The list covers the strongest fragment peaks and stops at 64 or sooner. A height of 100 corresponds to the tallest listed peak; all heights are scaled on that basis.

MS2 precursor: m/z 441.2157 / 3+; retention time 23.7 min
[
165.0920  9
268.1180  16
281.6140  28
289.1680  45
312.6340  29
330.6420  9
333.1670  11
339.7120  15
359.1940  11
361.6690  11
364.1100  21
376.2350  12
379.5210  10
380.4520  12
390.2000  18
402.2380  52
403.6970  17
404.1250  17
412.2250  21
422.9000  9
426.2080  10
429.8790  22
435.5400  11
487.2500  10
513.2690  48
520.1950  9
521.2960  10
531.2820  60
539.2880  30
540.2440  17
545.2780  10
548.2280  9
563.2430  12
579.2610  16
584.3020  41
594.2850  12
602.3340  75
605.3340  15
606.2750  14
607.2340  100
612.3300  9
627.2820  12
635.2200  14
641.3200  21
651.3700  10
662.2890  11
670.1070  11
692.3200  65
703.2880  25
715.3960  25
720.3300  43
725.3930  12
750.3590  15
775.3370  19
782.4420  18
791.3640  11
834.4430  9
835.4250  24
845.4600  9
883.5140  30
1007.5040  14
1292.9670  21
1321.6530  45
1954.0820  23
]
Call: no confident match
Observed mass: 1320.625 Da

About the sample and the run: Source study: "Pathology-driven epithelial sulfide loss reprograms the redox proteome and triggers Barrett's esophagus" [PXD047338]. The sample derives from Homo sapiens. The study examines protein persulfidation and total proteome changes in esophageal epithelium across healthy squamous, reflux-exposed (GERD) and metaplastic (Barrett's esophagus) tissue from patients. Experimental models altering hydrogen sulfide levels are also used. The sample: material: esophageal biopsy. Protease for the digest: trypsin. Instrument for these spectra: timsTOF Pro 2.